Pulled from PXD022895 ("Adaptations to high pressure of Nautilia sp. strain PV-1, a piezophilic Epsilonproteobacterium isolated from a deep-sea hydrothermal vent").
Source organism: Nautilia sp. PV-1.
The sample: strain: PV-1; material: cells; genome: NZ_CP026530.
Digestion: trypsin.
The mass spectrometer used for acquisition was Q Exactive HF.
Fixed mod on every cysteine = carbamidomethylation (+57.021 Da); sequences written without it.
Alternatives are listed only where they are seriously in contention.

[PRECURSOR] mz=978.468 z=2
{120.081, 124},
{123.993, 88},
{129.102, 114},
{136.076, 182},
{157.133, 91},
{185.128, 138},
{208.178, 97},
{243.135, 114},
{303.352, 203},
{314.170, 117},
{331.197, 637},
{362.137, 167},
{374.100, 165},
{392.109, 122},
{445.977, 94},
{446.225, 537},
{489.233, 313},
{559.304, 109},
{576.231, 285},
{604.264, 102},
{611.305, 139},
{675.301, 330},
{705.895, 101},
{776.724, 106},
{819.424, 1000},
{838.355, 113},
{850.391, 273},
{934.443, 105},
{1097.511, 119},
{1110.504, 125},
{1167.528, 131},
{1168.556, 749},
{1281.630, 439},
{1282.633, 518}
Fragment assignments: 331.20 -> y3; 446.23 -> y4; 559.30 -> y5; 819.42 -> y7; 934.44 -> y8; 1097.51 -> y9; 1168.56 -> y10; 1281.63 -> y11; 185.13 -> b2; 314.17 -> b3; 576.23 -> b5; 675.30 -> b6; 129.10 -> y1-H2O; 611.31 -> b6-CH4SO; 157.13 -> a2; 243.14 -> int(LE); 362.14 -> int(M[+15.9949]DV); 374.10 -> int(EM[+15.9949]D-H2O); 392.11 -> int(EM[+15.9949]D); 489.23 -> int(DPYI); 136.08 -> imm(Y); 1282.63 -> y11 13C
Match: ALEM[+15.9949]DVIAYDPYIDPSK
Estimated probability: 99%
Next best: none close
PTMs: oxidation on M4 | Formula: C88H134N18O30S | Explained intensity: 81% | Backbone bonds with an ion: 11 of 16 | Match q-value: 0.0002 | From protein: D-3-phosphoglycerate dehydrogenase (serA, B9L9K8) | Residues: 162-178